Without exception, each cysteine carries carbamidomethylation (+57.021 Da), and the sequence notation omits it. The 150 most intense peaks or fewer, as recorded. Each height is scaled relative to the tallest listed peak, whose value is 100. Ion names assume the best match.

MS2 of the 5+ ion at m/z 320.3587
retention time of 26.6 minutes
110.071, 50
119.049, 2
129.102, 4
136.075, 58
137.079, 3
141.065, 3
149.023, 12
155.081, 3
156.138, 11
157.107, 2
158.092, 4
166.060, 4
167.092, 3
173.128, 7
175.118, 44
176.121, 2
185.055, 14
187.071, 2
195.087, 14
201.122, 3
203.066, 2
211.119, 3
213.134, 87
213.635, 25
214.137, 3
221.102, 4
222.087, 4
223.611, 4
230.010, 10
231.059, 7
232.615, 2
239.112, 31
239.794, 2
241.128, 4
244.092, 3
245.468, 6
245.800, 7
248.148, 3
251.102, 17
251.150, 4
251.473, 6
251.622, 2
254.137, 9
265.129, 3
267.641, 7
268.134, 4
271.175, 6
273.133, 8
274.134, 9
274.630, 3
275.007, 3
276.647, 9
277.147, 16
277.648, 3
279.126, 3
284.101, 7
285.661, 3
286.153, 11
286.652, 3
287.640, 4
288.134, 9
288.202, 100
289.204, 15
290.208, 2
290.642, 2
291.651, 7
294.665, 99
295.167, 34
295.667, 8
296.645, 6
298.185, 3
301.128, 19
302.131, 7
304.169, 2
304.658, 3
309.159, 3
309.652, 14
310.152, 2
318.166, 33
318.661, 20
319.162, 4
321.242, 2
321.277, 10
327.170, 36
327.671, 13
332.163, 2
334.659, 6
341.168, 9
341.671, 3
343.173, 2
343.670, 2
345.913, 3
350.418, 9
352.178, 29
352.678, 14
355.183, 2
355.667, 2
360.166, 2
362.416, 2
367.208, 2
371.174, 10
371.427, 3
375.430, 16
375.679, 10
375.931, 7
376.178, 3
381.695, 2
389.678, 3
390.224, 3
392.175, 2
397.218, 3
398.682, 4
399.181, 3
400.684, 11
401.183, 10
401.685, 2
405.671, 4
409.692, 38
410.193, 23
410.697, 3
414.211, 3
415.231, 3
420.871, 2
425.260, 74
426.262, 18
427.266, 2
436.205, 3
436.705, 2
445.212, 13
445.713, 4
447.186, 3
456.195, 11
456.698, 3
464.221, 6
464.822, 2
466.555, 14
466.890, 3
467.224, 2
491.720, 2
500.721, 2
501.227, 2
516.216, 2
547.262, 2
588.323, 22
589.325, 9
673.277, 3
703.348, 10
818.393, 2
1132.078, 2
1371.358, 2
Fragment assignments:
110.071 H immonium
136.075 Y immonium
137.079 Y immonium iso1
157.107 y1-18
158.092 y1-17
173.128 a2
175.118 y1
176.121 y1 iso1
187.071 int(AD)
201.122 b2
203.066 int(DD-28)
211.119 int(TH-28)
213.134 y3(2+)
213.635 y3(2+) iso1
214.137 y3(2+) iso2
221.102 int(TH-18)
231.059 int(DD)
239.112 int(TH)
244.092 int(NE)
251.150 int(HL)
271.175 y2-17
273.133 int(YH-28)
286.153 y4-17(2+)
286.652 y4-17(2+) iso1
288.202 y2
289.204 y2 iso1
290.208 y2 iso2
294.665 y4(2+)
295.167 y4(2+) iso1
295.667 y4(2+) iso2
301.128 int(YH)
302.131 int(YH) iso1
343.173 y5-18(2+)
352.178 y5(2+)
352.678 y5(2+) iso1
355.183 b6(2+)
367.208 int(THK)
381.695 b7-18(2+)
400.684 y6-18(2+)
401.183 y6-18(2+) iso1
401.685 y6-18(2+) iso2
409.692 y6(2+)
410.193 y6(2+) iso1
410.697 y6(2+) iso2
414.211 int(YHL)
420.871 y10(3+)
425.260 y3
426.262 y3 iso1
427.266 y3 iso2
436.205 y7-18(2+)
436.705 y7-18(2+) iso1
445.212 y7(2+)
445.713 y7(2+) iso1
466.555 y11(3+)
466.890 y11(3+) iso1
467.224 y11(3+) iso2
500.721 y8-18(2+)
501.227 y8-18(2+) iso1
588.323 y4
589.325 y4 iso1
703.348 y5
Assignment: VTHKNEADDYHLR (confidence 0.99)
Modified residues: none
Molecular formula: C68H104N22O23
Calculated mass: 1596.7645 Da
Precursor mass error: -4.6 ppm
Bonds covered: 9 of 12
Organism: Homo sapiens
Observed mass: 1596.757 Da

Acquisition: Sample source (organism): Homo sapiens. Peptides were generated by digestion with trypsin. MS2 fragmentation method: HCD.